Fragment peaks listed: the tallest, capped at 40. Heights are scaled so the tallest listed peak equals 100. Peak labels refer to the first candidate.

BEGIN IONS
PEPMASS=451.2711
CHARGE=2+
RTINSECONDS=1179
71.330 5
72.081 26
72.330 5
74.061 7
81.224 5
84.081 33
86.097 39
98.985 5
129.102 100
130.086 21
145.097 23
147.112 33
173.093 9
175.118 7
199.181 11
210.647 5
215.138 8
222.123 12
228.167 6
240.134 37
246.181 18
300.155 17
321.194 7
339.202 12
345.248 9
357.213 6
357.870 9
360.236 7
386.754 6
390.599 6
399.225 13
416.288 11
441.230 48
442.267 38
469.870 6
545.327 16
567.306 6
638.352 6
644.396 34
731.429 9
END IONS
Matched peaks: 147.11: y1, 246.18: y2, 345.25: y3, 416.29: y4, 545.33: y5, 644.40: y6, 357.21: b3, 129.10: y1-H2O, 130.09: y1-NH3, 240.13: b2-H2O, 339.20: b3-H2O, 638.35: b6-H2O, 442.27: parent-H2O 2+, 300.16: internal VEA, 399.23: internal VEAV, 72.08: imm V, 84.08: imm K-NH3
Assignment: EKVEAVVK, probability 99%
Mods: none | Molecular formula: C40H72N10O13 | Calculated mass: 900.5280 Da | Precursor error: -0.4 ppm | Matched intensity: 63% | Bonds covered: 6 of 7 | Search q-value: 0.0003 | Measured neutral mass: 900.528 Da

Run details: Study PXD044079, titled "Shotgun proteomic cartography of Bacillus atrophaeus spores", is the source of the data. The specimen is from Bacillus atrophaeus ATCC 9372. Spore proteins briefly migrated on SDS-PAGE, excised as a single band, trypsin digested, and analysed by LC-MS/MS on a Q Exactive HF. Sample details: strain: ATCC 9372; material: spores; extract: SDS-PAGE single band, trypsin digest. Digestion: trypsin. MS instrument: Q Exactive HF.